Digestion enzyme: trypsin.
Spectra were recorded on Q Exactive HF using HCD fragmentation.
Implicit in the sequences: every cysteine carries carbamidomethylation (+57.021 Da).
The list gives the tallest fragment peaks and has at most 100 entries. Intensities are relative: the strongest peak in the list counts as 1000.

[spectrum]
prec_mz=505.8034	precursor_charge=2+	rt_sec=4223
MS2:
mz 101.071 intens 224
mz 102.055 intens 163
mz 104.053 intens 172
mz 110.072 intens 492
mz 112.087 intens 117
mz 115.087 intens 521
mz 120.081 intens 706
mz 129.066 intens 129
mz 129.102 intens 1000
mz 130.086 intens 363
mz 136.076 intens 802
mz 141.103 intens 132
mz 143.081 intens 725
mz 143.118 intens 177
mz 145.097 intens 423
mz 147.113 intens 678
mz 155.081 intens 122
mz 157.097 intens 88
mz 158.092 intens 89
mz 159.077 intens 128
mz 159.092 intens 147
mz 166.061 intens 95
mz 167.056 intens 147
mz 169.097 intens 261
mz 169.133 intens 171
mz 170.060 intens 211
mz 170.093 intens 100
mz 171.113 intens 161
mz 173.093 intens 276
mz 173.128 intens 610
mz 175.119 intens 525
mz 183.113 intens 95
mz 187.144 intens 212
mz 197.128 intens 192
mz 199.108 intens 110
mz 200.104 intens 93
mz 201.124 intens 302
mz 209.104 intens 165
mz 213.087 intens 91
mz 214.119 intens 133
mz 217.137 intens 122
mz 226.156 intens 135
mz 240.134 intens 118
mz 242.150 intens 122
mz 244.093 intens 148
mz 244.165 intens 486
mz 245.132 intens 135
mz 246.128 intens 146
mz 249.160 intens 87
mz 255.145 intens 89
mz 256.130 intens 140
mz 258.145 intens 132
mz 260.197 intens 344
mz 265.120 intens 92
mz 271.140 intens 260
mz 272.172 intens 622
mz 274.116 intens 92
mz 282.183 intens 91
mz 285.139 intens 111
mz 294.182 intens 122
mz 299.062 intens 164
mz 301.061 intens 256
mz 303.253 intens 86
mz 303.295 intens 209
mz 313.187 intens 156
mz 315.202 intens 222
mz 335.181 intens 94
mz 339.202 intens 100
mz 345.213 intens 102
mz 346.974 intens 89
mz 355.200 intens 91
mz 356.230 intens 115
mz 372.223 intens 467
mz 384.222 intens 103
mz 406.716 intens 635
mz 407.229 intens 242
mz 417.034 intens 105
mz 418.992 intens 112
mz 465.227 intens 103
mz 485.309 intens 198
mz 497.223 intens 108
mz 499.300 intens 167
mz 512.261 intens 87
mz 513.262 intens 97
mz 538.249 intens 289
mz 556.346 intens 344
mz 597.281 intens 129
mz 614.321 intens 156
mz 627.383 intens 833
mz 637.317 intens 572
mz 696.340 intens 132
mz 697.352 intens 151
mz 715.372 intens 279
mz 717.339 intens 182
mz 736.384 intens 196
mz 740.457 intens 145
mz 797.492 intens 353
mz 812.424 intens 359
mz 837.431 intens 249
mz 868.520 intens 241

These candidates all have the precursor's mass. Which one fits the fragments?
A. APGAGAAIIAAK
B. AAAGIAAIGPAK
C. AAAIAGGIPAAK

AAAGIAAIGPAK, listed as B. Matched b and y ions by option: 2 for A, 12 for B and 6 for C.

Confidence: confident
Explained peaks:
a2: 115.087
y1-H2O: 129.102
y1-NH3: 130.086
b2: 143.081
y1: 147.113
int. AAG: 200.104
y2-NH3: 201.124
b3: 214.119
int. AGI: 242.150
b4: 271.140
int. AAGI: 313.187
y3: 315.202
int. AIGP: 339.202
y4-NH3: 355.200
a5: 356.230
y4: 372.223
b5: 384.222
y5: 485.309
y6: 556.346
y7: 627.383
y9: 797.492
y10: 868.520